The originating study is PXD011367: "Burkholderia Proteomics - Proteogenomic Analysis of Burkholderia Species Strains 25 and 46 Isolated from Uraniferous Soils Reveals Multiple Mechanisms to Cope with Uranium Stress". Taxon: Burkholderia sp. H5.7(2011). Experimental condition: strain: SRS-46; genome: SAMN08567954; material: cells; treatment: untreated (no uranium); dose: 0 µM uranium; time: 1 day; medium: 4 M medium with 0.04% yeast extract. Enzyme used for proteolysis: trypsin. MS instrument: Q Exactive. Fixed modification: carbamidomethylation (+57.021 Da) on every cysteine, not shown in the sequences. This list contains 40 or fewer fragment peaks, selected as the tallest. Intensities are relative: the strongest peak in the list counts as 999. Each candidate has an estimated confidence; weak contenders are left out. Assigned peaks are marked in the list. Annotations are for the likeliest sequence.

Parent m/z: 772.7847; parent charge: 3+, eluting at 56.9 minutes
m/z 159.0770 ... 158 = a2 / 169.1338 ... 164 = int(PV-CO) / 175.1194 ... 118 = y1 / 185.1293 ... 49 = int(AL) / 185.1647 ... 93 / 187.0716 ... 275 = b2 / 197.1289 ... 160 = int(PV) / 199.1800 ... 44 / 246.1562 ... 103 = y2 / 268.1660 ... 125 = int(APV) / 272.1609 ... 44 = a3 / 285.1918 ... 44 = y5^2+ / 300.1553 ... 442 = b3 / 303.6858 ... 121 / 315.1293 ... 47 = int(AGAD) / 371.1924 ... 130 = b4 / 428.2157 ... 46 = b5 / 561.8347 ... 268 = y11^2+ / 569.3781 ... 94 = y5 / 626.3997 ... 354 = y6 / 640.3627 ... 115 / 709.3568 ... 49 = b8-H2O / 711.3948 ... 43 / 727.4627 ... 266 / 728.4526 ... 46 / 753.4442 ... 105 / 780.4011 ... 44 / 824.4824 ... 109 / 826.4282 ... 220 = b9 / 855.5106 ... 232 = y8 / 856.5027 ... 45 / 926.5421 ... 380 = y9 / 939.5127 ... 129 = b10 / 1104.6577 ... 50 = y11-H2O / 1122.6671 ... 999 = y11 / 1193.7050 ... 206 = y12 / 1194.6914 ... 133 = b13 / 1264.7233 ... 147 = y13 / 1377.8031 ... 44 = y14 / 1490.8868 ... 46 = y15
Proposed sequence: DALAGADLVLLAAPVAQTGPLLAR
Chance of being right: 0.99
Other contenders: none in contention
Formula: C104H178N28O31
Precursor error: +4.7 ppm
Matched intensity: 84%